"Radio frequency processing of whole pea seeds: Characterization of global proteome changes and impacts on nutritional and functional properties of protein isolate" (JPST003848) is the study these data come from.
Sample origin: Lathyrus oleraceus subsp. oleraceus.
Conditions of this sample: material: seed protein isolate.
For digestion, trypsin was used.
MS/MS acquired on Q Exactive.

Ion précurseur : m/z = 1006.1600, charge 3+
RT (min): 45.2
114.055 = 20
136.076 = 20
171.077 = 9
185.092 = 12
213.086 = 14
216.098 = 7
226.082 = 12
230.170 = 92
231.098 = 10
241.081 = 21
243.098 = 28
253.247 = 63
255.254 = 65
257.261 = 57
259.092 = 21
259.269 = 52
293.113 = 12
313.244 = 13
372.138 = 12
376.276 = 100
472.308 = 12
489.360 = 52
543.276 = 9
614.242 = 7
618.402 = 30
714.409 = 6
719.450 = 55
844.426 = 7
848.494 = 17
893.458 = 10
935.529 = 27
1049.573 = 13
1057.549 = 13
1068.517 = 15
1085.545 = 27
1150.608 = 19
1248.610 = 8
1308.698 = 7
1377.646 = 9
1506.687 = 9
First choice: (ac)-AEENQNK(tmt)YEETTSATNSETEIK(tmt)
Confidence: near certain
Elemental formula: C120[13C]8H204N30[15N]2O51
Error: +0.6 ppm
Bond coverage: 17 of 21
Residues the ladder does not order: N4-Q5, N6-K7, S13-A14
Peak assignments: b1+ (114.055), Imm-Y (136.076), internal ET-H2O (213.086), internal TN (216.098), whole tag (230.170), internal ET (231.098), internal EE-H2O (241.081), b2+ (243.098), internal EE (259.092), internal YE (293.113), b3+ (372.138), y1+ (376.276), internal NK(tmt) (472.308), y2+ (489.360), b7++ (543.276), b5+ (614.242), y3+ (618.402), internal NQNK(tmt) (714.409), y4+ (719.450), y5+ (848.494), y6+ (935.529), y7+ (1049.573), a7+ (1057.549), b7-NH3+ (1068.517), b7+ (1085.545), y8+ (1150.608), b8+ (1248.610), y10+ (1308.698), b9+ (1377.646), b10+ (1506.687)